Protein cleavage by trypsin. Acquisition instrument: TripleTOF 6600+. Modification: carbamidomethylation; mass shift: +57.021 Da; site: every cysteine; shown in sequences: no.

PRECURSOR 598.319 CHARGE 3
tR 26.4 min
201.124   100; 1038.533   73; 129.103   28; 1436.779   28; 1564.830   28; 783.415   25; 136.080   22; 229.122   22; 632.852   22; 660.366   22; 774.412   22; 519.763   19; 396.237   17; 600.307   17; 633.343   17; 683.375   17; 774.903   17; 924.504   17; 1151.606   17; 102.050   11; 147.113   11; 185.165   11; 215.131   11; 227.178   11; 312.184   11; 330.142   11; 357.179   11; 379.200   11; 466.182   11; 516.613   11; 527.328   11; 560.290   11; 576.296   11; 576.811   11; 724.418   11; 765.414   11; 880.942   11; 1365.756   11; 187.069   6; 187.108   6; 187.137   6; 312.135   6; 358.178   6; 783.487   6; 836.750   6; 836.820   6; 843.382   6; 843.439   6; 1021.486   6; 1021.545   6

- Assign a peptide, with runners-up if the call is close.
  DIQATLINYTDIEKR, probability 0.99

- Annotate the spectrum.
  660.366: y5; 1038.533: y8; 519.763: y8++; 1151.606: y9; 576.296: y9++; 632.852: y10++; 1365.756: y11; 683.375: y11++; 1436.779: y12; 1564.830: y13; 229.122: b2; 357.179: b3; 527.328: y4-H2O; 1021.486: y8-NH3; 774.412: y13-NH3++; 201.124: a2; 227.178: internal-LI